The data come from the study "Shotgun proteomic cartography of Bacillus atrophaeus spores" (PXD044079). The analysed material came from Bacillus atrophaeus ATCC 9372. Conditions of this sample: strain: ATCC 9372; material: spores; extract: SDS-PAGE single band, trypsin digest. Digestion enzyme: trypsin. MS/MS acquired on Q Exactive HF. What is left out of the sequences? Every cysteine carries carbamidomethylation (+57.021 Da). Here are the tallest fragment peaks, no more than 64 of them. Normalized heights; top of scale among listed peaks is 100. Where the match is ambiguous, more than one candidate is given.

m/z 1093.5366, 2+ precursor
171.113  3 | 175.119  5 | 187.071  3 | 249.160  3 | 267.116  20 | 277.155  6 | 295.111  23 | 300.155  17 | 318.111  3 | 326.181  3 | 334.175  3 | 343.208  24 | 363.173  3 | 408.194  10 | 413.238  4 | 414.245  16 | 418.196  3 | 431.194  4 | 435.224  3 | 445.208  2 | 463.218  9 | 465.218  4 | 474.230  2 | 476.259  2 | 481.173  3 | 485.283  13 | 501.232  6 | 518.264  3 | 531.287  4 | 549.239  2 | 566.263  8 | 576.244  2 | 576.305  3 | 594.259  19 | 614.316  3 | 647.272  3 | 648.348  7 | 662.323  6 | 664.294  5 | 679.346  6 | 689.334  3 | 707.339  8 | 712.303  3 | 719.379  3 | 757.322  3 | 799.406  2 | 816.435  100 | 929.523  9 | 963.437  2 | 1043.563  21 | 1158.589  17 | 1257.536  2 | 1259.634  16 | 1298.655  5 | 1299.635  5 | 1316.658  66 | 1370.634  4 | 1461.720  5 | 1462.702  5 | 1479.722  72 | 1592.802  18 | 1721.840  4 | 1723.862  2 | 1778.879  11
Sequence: MYLGEIYGTDNIPAYAAPAR
Probability: 99%
Alternative assignments: none found
Modified residues: none; Molecular formula: C99H148N24O30S; Theoretical neutral mass: 2185.0514 Da; Precursor error: +3.3 ppm; Matched intensity: 89%; Protein: Carboxylesterase (BATR1942_06670, A0ABN3ZDQ0); Protein positions: 216-235; Protein's organism: Bacillus atrophaeus; Residues the ladder does not order: M1-Y2, P18-A19
Explained peaks: 171.113 is internal-LG; 175.119 is y1; 187.071 is internal-GE; 249.160 is internal-YL-CO; 267.116 is a2; 277.155 is internal-YL; 295.111 is b2; 300.155 is internal-LGE; 326.181 is y3-NH3; 334.175 is internal-YLG; 343.208 is y3; 408.194 is b3; 413.238 is internal-LGEI; 414.245 is y4; 435.224 is internal-IYGT; 463.218 is internal-YLGE; 465.218 is b4; 485.283 is y5; 566.263 is a5; 576.244 is b5-H2O; 594.259 is b5; 648.348 is y6; 679.346 is a6; 689.334 is b6-H2O; 707.339 is b6; 719.379 is y7; 799.406 is y8-NH3; 816.435 is y8; 929.523 is y9; 1043.563 is y10; 1158.589 is y11; 1257.536 is b11; 1259.634 is y12; 1298.655 is y13-H2O; 1299.635 is y13-NH3; 1316.658 is y13; 1370.634 is b12; 1461.720 is y14-H2O; 1462.702 is y14-NH3; 1479.722 is y14; 1592.802 is y15; 1721.840 is y16; 1778.879 is y17